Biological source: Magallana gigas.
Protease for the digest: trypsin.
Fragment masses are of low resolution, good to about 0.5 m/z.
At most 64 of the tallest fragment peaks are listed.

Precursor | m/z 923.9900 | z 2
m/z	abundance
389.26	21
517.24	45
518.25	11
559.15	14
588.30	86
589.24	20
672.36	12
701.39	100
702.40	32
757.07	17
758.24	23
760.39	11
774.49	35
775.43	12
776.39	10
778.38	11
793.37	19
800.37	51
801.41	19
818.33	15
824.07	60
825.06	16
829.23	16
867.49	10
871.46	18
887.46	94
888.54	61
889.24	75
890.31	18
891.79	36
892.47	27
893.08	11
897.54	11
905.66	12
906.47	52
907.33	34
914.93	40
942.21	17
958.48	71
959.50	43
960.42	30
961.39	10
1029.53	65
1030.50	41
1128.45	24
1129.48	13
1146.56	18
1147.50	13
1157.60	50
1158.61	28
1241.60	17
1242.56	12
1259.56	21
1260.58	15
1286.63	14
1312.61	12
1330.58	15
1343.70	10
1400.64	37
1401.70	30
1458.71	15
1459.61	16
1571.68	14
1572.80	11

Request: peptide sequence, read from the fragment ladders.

Precursor at m/z 923.9900 and 2+, hence neutral mass 1845.965 Da.

Reading the y ions from the C-terminus, with water plus a proton (19.018) as the start:
y ion 389.26: +370.24 = residues left unassigned
y ion 517.24: +127.98 = K/Q
y ion 588.30: +71.06 = A
y ion 701.39: +113.09 = L/I
y ion 800.37: +98.98 = V
y ion 887.46: +87.09 = S
y ion 958.48: +71.02 = A
y ion 1029.53: +71.05 = A
y ion 1157.60: +128.07 = K/Q
y ion 1286.63: +129.03 = E
y ion 1343.70: +57.07 = G
y ion 1400.64: +56.94 = G
Whole peptide (MH+) minus the last y ion: 446.33 = residues left unassigned

The b-ion series, read from the N-terminus, with a start of 1.007 (one proton):
b ion 818.33: +817.32 = residues left unassigned
b ion 889.24: +70.91 = A
b ion 960.42: +71.18 = A
b ion 1146.56: +186.14 = a gap (could be W, or A + D, or E + G, or S + V, in either order)
b ion 1259.56: +113.00 = L/I
b ion 1330.58: +71.02 = A
b ion 1458.71: +128.13 = K/Q
b ion 1571.68: +112.97 = L/I
Remaining mass between the last b ion and MH+ - H2O: 257.28 = a gap (could be A + W, or E + K/Q, or R + T, in either order)

Putting the steps together: <gap 446.33>GGE(K/Q)AASVLA(K/Q)L<gap 257.28>. This is not a full sequence. L = Leu or Ile.

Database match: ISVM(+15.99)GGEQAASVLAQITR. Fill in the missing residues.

446.33 = ISVM(+15.99) (calculated 446.220)
257.28 = TR (calculated 257.149)
Whole peptide: calculated 1845.962 Da, measured 1845.965.

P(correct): 99%
Peak identities: 389.26: y3; 517.24: y4; 518.25: y4 isotope; 588.30: y5; 589.24: y5 isotope; 672.36: y13^2+ or b7-H2O; 701.39: y6; 702.40: y6 isotope; 774.49: y15^2+; 800.37: y7; 801.41: y7 isotope; 818.33: b8; 824.07: y16^2+; 867.49: y17^2+; 887.46: y8; 888.54: y8 isotope; 889.24: b9; 890.31: b9 isotope; 914.93: precursor-H2O^2+; 958.48: y9; 959.50: y9 isotope; 960.42: b10; 961.39: b10 isotope; 1029.53: y10; 1030.50: y10 isotope; 1128.45: b12-H2O; 1146.56: b12; 1147.50: b12 isotope; 1157.60: y11; 1158.61: y11 isotope; 1241.60: b13-H2O; 1259.56: b13; 1260.58: b13 isotope; 1286.63: y12; 1312.61: b14-H2O; 1330.58: b14; 1343.70: y13; 1400.64: y14; 1401.70: y14 isotope; 1458.71: b15; 1459.61: b15 isotope; 1571.68: b16; 1572.80: b16 isotope